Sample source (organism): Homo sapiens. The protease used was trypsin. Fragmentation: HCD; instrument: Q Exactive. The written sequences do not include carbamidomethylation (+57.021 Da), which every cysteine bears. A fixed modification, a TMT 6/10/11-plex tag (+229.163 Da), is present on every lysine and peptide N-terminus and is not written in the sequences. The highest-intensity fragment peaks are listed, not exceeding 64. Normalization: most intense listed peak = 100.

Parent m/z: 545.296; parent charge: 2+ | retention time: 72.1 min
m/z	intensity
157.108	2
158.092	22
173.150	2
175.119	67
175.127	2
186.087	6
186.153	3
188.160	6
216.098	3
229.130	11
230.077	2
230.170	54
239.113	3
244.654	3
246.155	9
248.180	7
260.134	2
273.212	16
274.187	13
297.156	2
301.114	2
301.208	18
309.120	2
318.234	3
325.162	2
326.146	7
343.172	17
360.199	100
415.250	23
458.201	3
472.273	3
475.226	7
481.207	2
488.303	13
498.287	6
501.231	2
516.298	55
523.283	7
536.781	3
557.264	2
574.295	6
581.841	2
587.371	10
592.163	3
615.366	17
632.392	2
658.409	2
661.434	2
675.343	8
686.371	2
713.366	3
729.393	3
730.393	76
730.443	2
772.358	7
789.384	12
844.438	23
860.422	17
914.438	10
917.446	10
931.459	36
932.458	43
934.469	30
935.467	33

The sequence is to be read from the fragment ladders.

The neutral mass of the precursor (m/z 545.296, 2+) is 1088.577 Da.

y series, C-terminal end first, starting from the mass of water plus a proton (19.018):
y1 175.119: +156.101 = R
y2 246.155: +71.036 = A
y3 360.199: +114.044 = N
y4 475.226: +115.027 = D
y5 574.295: +99.069 = V
y6 675.343: +101.048 = T
y7 789.384: +114.041 = N
Taking the last y ion from MH+ leaves 300.20 = A with the terminal +229.16

b series read N-terminus first; origin at a proton (1.007):
b1 301.208: +300.201 = A with the terminal +229.16
b2 415.250: +114.042 = N
b3 516.298: +101.048 = T
b4 615.366: +99.068 = V
b5 730.393: +115.027 = D
b6 844.438: +114.045 = N
Step from the last b ion to MH+ less water: 227.14 = possibly A + R, or L/I + N, or Q + V (order not shown)

The peptide assignment is ANTVDNAR, for which the calculated mass is 1088.578 Da.

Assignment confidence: 99%
Annotated peaks: 175.119: y(1); 246.155: y(2); 360.199: y(3); 475.226: y(4); 574.295: y(5); 675.343: y(6); 789.384: y(7); 301.208: b(1); 415.250: b(2); 516.298: b(3); 615.366: b(4); 730.393: b(5); 844.438: b(6); 157.108: y(1)-H2O; 158.092: y(1)-NH3; 229.130: y(2)-NH3; 343.172: y(3)-NH3; 458.201: y(4)-NH3; 557.264: y(5)-NH3; 772.358: y(7)-NH3; 498.287: b(3)-H2O; 713.366: b(5)-NH3; 273.212: a(1); 488.303: a(3); 587.371: a(4); 536.781: precursor-NH3++; 186.087: internal NA; 216.098: internal NT; 230.077: internal DN; 301.114: internal DNA; 230.170: cleaved tag